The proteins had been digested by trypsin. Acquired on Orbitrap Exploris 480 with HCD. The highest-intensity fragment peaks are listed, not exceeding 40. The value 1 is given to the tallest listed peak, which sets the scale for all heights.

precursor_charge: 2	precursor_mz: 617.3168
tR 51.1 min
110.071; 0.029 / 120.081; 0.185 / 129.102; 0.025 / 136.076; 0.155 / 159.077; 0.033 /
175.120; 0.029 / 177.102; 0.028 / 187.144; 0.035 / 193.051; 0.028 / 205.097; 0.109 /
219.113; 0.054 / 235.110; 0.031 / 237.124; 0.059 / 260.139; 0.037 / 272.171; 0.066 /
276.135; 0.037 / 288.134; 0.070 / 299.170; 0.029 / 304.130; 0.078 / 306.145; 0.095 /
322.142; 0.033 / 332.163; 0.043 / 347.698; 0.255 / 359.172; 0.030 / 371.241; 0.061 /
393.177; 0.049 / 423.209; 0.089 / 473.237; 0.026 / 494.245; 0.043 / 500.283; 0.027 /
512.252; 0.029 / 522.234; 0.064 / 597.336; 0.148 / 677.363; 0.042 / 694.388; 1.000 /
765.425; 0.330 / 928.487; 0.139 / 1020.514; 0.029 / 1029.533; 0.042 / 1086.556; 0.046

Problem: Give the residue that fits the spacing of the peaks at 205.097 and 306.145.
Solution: Gap: 101.048 | Match: threonine (T) | Residue mass: 101.048

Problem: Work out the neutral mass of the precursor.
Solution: From (m/z − 1.00728) × 2 we get 1232.619 Da.

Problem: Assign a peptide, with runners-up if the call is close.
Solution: FGTYAPPEVPR (0.99)

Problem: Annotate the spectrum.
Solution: 120.081 [imm F] | 136.076 [imm Y] | 159.077 [int(GT)] | 175.120 [y1] | 177.102 [a2] | 205.097 [b2] | 272.171 [y2] | 288.134 [b3-18] | 299.170 [y5(2+)] | 304.130 [int(GTY-18)] | 306.145 [b3] | 322.142 [int(GTY)] | 332.163 [int(YAP)] | 347.698 [y6(2+)] | 371.241 [y3] | 393.177 [int(GTYA)] | 500.283 [y4] | 522.234 [b5-18] | 597.336 [y5] | 677.363 [y6-17] | 694.388 [y6] | 765.425 [y7] | 928.487 [y8] | 1029.533 [y9] | 1086.556 [y10]